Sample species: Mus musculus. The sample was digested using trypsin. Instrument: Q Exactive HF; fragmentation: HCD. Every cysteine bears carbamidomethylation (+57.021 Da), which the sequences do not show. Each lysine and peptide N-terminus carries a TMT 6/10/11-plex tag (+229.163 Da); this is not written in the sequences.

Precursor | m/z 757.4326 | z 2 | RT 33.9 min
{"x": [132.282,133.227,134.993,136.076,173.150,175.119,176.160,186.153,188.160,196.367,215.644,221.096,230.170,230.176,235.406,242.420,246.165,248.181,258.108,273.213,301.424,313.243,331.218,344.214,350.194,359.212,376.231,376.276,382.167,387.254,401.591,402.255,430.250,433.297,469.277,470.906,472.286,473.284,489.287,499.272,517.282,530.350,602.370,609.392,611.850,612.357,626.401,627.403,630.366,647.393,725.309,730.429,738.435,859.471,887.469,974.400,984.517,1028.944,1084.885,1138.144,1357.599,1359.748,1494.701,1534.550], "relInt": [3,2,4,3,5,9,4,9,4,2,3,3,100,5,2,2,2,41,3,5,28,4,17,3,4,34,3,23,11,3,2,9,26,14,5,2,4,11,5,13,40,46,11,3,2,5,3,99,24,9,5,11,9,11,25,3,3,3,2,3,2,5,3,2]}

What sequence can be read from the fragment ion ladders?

Charge 2+ and m/z 757.4326 put the neutral mass of the precursor at 1512.851 Da.

y series from the C-terminal end, starting value H2O + H+ (19.018):
y1 376.276: +357.258 = K(+229.16)
y2 433.297: +57.021 = G
y3 530.350: +97.053 = P
y4 627.403: +97.053 = P
Step from the last y ion to MH+: 886.45 = an unread stretch

In the b series, reading runs from the N-terminus and begins at a proton (1.007):
b1 359.212: +358.205 = E with the terminal +229.16
b2 430.250: +71.038 = A
b3 517.282: +87.032 = S
b4 630.366: +113.084 = L/I
b6 887.469: +257.103 = a gap consistent with A + W, or C(+57.02) + P, or E + Q
b7 984.517: +97.048 = P
Last b ion to whole peptide (MH+, less water): 511.33 = an unread stretch

Partial sequence: EASL<gap 257.103>PPGK. Leu and Ile weigh the same, so both are written L.

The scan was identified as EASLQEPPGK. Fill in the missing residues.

257.103 Da is QE, whose residues add up to 257.101.
The peptide's calculated mass is 1512.855 Da.

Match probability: 0.99
Ions assigned: 376.276 y1, 433.297 y2, 530.350 y3, 627.403 y4, 359.212 b1, 430.250 b2, 517.282 b3, 630.366 b4, 887.469 b6, 984.517 b7, 609.392 y4-H2O, 738.435 y5-H2O, 499.272 b3-H2O, 612.357 b4-H2O, 331.218 a1, 402.255 a2, 489.287 a3, 602.370 a4, 859.471 a6, 258.108 int QE, 230.170 cleaved tag